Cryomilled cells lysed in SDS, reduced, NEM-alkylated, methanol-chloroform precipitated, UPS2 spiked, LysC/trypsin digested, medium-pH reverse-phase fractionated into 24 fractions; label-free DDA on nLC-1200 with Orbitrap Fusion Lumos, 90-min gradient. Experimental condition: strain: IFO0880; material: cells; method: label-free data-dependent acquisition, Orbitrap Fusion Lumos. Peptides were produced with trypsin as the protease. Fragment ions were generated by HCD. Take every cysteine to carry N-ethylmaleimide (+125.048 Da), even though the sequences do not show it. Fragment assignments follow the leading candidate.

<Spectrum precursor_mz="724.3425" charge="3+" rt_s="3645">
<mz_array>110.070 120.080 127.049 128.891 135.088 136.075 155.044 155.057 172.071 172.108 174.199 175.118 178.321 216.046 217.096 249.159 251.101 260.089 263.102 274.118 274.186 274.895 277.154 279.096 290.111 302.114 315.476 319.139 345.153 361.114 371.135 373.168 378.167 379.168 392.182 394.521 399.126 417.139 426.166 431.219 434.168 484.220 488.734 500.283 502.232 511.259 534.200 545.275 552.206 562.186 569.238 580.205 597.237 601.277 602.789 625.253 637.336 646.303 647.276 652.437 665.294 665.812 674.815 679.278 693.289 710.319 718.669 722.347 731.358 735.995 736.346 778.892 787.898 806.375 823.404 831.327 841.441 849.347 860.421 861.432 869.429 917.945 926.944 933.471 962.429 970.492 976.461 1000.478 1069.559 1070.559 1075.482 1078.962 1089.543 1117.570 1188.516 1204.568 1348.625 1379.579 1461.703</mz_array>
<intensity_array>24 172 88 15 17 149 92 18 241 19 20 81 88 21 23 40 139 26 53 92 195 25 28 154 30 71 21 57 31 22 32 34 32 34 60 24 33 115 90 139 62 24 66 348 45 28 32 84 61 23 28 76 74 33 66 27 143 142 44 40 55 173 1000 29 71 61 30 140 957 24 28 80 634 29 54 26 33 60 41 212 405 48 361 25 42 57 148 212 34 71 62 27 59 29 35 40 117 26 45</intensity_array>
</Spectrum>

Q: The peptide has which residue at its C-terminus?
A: Arginine, R.

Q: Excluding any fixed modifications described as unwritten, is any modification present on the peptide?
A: No, nothing to report.

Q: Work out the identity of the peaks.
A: [(175.118, "y1 +R"), (274.186, "y2 +V"), (500.283, "y4 +PE"), (637.336, "y5 +H"), (861.432, "y7 +HS"), (431.219, "y7 2+"), (976.461, "y8 +D"), (488.734, "y8 2+"), (1089.543, "y9 +I"), (545.275, "y9 2+"), (1204.568, "y10 +D"), (602.789, "y10 2+"), (646.303, "y11 2+ +S"), (1348.625, "y12 +G"), (674.815, "y12 2+"), (1461.703, "y13 +L"), (731.358, "y13 2+"), (787.898, "y14 2+ +L"), (869.429, "y15 2+ +Y"), (926.944, "y16 2+ +D"), (1000.478, "y17 2+ +F"), (172.071, "b2 +GN"), (319.139, "b3 +F"), (434.168, "b4 +D"), (597.237, "b5 +Y"), (710.319, "b6 +L"), (823.404, "b7 +L"), (665.812, "y12-H2O 2+"), (722.347, "y13-H2O 2+"), (778.892, "y14-H2O 2+"), (860.421, "y15-H2O 2+"), (917.945, "y16-H2O 2+"), (155.044, "b2-NH3"), (302.114, "b3-NH3"), (417.139, "b4-NH3"), (580.205, "b5-NH3"), (693.289, "b6-NH3"), (806.375, "b7-NH3"), (569.238, "a5"), (718.669, "precursor-NH3 3+"), (249.159, "int. YL-CO"), (251.101, "int. DY-CO"), (260.089, "int. GSD"), (263.102, "int. FD"), (277.154, "int. YL"), (279.096, "int. DY"), (392.182, "int. DYL"), (426.166, "int. FDY"), (110.070, "Imm-H"), (120.080, "Imm-F"), (136.075, "Imm-Y")]

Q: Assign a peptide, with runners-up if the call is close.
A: GNFDYLLGSDIDHSHPEVR - 99%

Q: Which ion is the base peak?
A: That peak, m/z 674.815, is y12 2+: the last 12 residues (GSDIDHSHPEVR), charge 2+.

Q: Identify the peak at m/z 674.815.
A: m/z 674.815 is identified as y12 2+, representing the last 12 residues (GSDIDHSHPEVR), charge 2+.

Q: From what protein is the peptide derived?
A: Putative alpha-amylase (AAT19DRAFT_11993, A0A2T0AEZ2, Rhodotorula toruloides), residues 226 to 244; number of other genes with the same peptide: 1.

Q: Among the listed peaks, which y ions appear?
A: y1, y2, y4, y5, y7, y8, y9, y10, y11, y12, y13, y14, y15, y16 and y17.